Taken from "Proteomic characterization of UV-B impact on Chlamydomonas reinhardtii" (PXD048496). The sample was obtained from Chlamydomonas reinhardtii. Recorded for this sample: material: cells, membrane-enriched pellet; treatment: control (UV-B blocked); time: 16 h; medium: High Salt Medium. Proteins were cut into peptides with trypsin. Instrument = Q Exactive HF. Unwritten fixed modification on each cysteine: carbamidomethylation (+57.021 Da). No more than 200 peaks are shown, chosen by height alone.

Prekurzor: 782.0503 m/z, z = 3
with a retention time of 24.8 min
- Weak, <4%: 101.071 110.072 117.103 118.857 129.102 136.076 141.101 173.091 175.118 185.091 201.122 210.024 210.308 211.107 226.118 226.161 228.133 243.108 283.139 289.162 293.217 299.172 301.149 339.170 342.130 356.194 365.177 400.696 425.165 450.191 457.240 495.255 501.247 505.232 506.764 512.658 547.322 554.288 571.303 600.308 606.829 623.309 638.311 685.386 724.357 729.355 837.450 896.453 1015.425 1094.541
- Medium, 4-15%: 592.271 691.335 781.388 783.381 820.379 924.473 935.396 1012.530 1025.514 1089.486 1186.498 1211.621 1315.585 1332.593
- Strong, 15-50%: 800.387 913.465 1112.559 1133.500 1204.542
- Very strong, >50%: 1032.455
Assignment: NNKGSVEAIVQATPDEVSSENR
Confidence: 99%
Not ruled out: none
Modifications: none
Theoretical neutral mass: 2343.1302 Da
Mass error: -0.5 ppm
Bonds covered: 16 of 21
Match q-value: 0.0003
Protein match: Chlorophyll a-b binding protein CP29 (Lhcb4, Q93WD2)
Organism: Chlamydomonas reinhardtii
Residues whose order the peaks leave open: N1-S5, S19-E20
Peak assignments: 175.118 y1, 289.162 y2, 505.232 y4, 592.271 y5, 691.335 y6, 820.379 y7, 935.396 y8, 1032.455 y9, 1133.500 y10, 1204.542 y11, 1332.593 y12, 501.247 b5, 600.308 b6, 729.355 b7, 365.177 b7^2, 800.387 b8, 400.696 b8^2, 913.465 b9, 457.240 b9^2, 1012.530 b10, 506.764 b10^2, 1211.621 b12, 1015.425 y9-NH3, 1315.585 y12-NH3, 339.170 b3-H2O, 896.453 b9-NH3, 173.091 int. AT, 228.133 int. VQ, 283.139 int. QAT-H2O, 299.172 int. VQA, 301.149 int. QAT, 342.130 int. PDE, 101.071 imm Q